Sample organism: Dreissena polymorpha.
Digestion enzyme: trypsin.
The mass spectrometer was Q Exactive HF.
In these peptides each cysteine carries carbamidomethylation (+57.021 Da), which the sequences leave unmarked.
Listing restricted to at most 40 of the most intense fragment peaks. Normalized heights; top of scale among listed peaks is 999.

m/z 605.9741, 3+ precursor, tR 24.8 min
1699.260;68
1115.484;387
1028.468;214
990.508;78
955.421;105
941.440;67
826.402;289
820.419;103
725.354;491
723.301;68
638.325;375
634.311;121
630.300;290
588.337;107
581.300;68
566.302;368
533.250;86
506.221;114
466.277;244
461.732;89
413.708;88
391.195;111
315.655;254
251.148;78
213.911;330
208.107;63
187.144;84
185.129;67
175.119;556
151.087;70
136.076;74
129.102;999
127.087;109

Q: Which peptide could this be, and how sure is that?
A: KTLGTSISSDTSGDYKR
Conf.: very strong

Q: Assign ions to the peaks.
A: {"immonium Y": 136.076, "y1+": 175.119, "y7++": 413.708, "y3+": 466.277, "y9-NH3++": 506.221, "y4+": 581.300, "b6+": 588.337, "y5+": 638.325, "y6+": 725.354, "y7+": 826.402, "y8+": 941.440, "b10+": 990.508, "y9+": 1028.468, "y10+": 1115.484}

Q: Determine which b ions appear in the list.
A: b6 and b10.

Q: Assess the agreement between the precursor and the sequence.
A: The theoretical m/z is 605.9743, which gives an error of -0.3 ppm.

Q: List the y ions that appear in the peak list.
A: y1, y3, y4, y5, y6, y7, y8, y9 and y10.

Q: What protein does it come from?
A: Annexin (DPMN_036687, A0A9D4RP24), residues 307 to 323.